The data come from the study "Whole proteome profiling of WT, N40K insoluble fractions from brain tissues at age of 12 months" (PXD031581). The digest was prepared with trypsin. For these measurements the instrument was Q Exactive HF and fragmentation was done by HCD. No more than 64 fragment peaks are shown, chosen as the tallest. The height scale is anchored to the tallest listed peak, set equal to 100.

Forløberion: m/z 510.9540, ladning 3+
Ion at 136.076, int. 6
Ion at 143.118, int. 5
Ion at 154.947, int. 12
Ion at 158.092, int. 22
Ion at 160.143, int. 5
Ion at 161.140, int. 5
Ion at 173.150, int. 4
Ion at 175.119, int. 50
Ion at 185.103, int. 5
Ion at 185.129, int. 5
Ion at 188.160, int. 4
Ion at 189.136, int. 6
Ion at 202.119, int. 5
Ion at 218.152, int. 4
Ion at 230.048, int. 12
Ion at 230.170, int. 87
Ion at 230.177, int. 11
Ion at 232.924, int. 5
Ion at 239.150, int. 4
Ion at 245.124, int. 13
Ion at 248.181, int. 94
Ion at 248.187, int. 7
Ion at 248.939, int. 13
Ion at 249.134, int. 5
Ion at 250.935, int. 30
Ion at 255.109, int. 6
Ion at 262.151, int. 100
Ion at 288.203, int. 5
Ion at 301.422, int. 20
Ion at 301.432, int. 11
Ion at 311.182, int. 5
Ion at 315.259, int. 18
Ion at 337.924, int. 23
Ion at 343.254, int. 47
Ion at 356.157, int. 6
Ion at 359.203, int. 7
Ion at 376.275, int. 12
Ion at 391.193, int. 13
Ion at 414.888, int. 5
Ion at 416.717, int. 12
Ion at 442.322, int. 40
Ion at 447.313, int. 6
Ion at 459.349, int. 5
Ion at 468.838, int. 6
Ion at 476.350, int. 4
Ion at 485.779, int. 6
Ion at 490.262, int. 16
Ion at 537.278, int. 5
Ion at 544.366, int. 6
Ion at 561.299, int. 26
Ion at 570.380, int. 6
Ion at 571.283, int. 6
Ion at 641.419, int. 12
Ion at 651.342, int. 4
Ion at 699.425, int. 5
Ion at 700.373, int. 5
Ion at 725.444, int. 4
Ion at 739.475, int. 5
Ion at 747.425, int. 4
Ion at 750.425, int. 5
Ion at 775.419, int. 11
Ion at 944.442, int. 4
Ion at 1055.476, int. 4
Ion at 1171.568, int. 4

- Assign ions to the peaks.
  175.119 y1 +R
262.151 y2 +S
391.193 y3 +E
490.262 y4 +V
561.299 y5 +A
359.203 y6²⁺ +R
416.717 y7²⁺ +D
343.254 b1 +[+229.1629]-I
442.322 b2 +V
570.380 b3 +Q
699.425 b4 +E
485.779 b6²⁺ +DR
158.092 y1-NH3
245.124 y2-NH3
700.373 y6-NH3
944.442 y8-NH3
1171.568 y10-NH3
315.259 a1
230.170 tag ion

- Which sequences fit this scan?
  - [+229.1629]-IVQEDRAVESR, 0.99

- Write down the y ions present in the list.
  y1, y2, y3, y4, y5, y6 and y7.

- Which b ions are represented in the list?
  b1, b2, b3, b4 and b6.